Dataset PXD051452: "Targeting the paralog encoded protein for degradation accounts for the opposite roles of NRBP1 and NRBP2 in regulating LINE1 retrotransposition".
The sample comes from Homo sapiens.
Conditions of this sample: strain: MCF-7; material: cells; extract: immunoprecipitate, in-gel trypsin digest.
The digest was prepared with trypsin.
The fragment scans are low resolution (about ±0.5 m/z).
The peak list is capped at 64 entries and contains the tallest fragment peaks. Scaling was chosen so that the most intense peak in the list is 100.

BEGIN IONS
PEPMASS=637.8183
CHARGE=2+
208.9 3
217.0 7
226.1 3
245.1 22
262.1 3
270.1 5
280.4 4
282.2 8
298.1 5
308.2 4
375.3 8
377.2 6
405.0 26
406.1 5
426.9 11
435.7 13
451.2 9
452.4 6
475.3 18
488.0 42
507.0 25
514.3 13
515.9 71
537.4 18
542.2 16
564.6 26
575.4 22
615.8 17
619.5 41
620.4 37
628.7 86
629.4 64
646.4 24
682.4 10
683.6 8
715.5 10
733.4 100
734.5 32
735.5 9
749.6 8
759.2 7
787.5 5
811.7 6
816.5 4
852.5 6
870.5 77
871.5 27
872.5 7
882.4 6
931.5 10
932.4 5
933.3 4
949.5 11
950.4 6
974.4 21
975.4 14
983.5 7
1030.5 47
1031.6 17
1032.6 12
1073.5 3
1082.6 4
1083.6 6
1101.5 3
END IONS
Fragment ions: b2 = 245.1; y3 = 375.3; a3 = 377.2; b3 = 405.0; b3+i = 406.1; y8-H2O^2 = 426.9; y8^2 = 435.7; a4 = 514.3; y9^2 = 515.9; b4 = 542.2; y5 = 575.4; precursor-H2O^2 = 628.7; y6 = 646.4; y7-H2O = 715.5; y7 = 733.4; y7+i = 734.5; y8-H2O = 852.5; y8 = 870.5; y8+i = 871.5; b8-H2O = 882.4; b9-H2O = 983.5; y9 = 1030.5; y9+i = 1031.6; b10-H2O = 1082.6; y10-H2O = 1083.6; y10 = 1101.5
Suggested sequence: (+26.02)-FAC(+57.02)HSASLTVR
Posterior probability: 0.85
Competing matches: something unlisted (confidence 0.15)
Error: -1.3 ppm
Matched intensity: 57%
Protein match: Non-POU domain-containing octamer-binding protein (NONO, Q15233)
Measured neutral mass: 1273.622 Da
Order taken from the database: S7-L8, T9-R11